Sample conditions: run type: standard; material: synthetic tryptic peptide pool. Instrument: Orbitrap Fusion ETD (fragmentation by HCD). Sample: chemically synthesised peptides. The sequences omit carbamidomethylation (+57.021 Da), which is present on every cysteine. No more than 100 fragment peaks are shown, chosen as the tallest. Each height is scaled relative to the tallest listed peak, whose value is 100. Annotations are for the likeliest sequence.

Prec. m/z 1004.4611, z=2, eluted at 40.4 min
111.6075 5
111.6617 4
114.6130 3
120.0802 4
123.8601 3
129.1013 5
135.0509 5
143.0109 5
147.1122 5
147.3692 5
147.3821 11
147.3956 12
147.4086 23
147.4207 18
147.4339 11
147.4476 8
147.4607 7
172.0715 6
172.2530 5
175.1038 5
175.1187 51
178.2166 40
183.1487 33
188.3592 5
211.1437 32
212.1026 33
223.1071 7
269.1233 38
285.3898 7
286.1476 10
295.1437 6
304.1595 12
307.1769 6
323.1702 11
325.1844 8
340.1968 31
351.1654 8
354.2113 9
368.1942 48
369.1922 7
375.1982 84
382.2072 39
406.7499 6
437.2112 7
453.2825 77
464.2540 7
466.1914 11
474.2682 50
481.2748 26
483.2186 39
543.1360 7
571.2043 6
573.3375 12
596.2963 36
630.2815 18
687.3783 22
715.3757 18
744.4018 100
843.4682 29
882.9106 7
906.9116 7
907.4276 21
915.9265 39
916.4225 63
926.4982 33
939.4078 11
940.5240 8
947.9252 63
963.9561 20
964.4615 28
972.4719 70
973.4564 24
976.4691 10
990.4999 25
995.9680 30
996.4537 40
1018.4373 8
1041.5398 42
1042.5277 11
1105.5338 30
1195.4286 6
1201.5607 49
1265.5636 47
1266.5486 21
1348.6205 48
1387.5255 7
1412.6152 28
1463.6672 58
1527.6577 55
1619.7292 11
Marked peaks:
y3 +RAE 375.1982
y4 +V 474.2682
y5 +V 573.3375
y6 +N 687.3783
y7 +G 744.4018
y8 +V 843.4682
y9 +M[+15.9949] 990.4999
y10 +D 1105.5338
y11 +C 1265.5636
y12 +F 1412.6152
y13 +D 1527.6577
y17^2 947.9252
b2 +LP 211.1437
b3 +N 325.1844
b4 +G 382.2072
b5 +V 481.2748
b6 +D 596.2963
b9 +FCD 1018.4373
y9-CH4SO 926.4982
y10-CH4SO 1041.5398
y11-CH4SO 1201.5607
y12-CH4SO 1348.6205
y13-CH4SO 1463.6672
y15-CH4SO 1619.7292
y17-CH4SO^2 915.9265
y17-NH3^2 939.4078
b3-H2O 307.1769
b5-NH3 464.2540
a2 183.1487
a4 354.2113
a5 453.2825
precursor-CH4SO^2 972.4719
precursor-NH3^2 995.9680
internal-NG 172.0715
internal-PN 212.1026
internal-PNG 269.1233
internal-PNGV 368.1942
internal-PNGVD 483.2186
internal-PNGVDF 630.2815
imm. F 120.0802
internal-PNGV 13C 369.1922
y17-CH4SO^2 13C 916.4225
precursor-NH3^2 13C 996.4537
y10-CH4SO 13C 1042.5277
y11 13C 1266.5486
Call: LPNGVDFCDM[+15.9949]VGNVVRAE
Posterior probability: 90%
Mods: oxidation on M10; Formula: C84H134N24O29S2; Calculated mass: 2006.9190 Da; Termini: one end was not made by the enzyme; Order not shown by the fragments: R16-E18